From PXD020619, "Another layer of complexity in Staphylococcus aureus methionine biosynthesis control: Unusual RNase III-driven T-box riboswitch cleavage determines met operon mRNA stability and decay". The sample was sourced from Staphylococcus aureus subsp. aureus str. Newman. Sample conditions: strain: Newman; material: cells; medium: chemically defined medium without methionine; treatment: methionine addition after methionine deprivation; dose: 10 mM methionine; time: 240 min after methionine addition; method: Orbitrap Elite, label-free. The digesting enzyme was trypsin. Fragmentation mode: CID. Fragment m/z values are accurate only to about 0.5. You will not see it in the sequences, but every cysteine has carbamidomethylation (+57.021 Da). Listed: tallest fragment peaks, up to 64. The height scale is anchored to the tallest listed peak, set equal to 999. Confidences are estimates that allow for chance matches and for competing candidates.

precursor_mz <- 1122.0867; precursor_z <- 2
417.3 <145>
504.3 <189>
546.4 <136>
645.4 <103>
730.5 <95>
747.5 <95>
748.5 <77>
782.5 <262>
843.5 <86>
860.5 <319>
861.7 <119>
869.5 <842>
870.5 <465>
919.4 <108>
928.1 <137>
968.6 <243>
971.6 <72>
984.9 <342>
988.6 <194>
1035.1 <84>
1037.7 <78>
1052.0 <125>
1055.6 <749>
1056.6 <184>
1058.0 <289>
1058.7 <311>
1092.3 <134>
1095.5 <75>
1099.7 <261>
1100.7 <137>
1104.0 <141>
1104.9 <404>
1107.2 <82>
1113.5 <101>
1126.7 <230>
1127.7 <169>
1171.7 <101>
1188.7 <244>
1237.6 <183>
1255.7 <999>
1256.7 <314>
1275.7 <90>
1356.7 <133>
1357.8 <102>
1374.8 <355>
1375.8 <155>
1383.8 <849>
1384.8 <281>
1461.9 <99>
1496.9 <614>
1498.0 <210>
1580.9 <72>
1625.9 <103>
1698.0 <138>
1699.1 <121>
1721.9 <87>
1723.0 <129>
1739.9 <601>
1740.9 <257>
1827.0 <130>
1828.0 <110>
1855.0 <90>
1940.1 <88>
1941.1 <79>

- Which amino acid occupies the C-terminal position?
  Arginine, symbol R.

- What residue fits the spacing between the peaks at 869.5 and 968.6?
  The gap amounts to 99.1; the matching residue is valine (V) at residue mass 99.1.

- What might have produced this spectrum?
  KFIDNELKEASVSHVEIER
Match confidence: 0.99

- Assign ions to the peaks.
  417.3 is y3, 504.3 is b4, 546.4 is y4, 645.4 is y5, 730.5 is b6-NH3, 747.5 is b6, 782.5 is y6, 843.5 is b7-NH3, 860.5 is b7, 869.5 is y7, 870.5 is y7 isotope, 928.1 is y16++, 968.6 is y8, 971.6 is b8-NH3, 984.9 is y17++, 988.6 is b8, 1035.1 is b18++, 1037.7 is y9-H2O, 1055.6 is y9, 1056.6 is y9 isotope, 1058.0 is y18++, 1099.7 is b9-H2O, 1100.7 is b9-H2O isotope, 1126.7 is y10, 1127.7 is y10 isotope, 1171.7 is b10-NH3, 1188.7 is b10, 1255.7 is y11, 1256.7 is y11 isotope, 1275.7 is b11, 1374.8 is b12, 1375.8 is b12 isotope, 1383.8 is y12, 1384.8 is y12 isotope, 1461.9 is b13, 1496.9 is y13, 1498.0 is y13 isotope, 1580.9 is b14-H2O, 1625.9 is y14, 1698.0 is b15, 1699.1 is b15 isotope, 1721.9 is y15-H2O, 1723.0 is y15-NH3, 1739.9 is y15, 1740.9 is y15 isotope, 1827.0 is b16, 1828.0 is b16 isotope, 1855.0 is y16, 1940.1 is b17, 1941.1 is b17 isotope

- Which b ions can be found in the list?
  b4, b6, b7, b8, b10, b11, b12, b13, b15, b16, b17 and b18.

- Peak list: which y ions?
  y3, y4, y5, y6, y7, y8, y9, y10, y11, y12, y13, y14, y15, y16, y17 and y18.